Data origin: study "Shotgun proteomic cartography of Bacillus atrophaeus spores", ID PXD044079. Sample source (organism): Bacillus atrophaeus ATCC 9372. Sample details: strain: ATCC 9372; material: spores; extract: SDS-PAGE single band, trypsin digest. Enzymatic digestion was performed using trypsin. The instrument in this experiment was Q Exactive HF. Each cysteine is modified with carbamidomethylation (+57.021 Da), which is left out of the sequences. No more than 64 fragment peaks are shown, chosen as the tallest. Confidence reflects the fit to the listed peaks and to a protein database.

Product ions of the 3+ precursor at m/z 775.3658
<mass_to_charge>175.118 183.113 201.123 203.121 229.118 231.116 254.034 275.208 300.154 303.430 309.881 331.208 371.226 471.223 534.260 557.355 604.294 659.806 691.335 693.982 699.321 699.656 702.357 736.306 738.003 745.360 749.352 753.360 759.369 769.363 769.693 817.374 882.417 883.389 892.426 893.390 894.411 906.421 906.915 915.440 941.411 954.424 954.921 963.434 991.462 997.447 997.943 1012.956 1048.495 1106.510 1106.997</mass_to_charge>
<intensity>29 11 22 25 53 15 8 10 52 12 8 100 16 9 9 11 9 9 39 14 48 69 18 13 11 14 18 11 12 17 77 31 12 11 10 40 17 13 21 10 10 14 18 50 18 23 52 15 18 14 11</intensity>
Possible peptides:
  LDAVNGGIIANNQISDTSGDGVR and a calcium ion in place of two protons (+37.947 Da), position not fixed by the fragments, probability 40%
Precursor neutral mass: 2323.076 Da
What each peak is: y1 175.118; a2 201.123; b2 229.118; b3 300.154; y3 331.208; y7 691.335; y21³⁺ 699.321; y21³⁺ 13C 699.656; y14²⁺ 736.306; p-H2O³⁺ 769.363; p-NH3³⁺ 769.693; y19-H2O²⁺ 954.424; y19-NH3²⁺ 954.921; y19²⁺ 963.434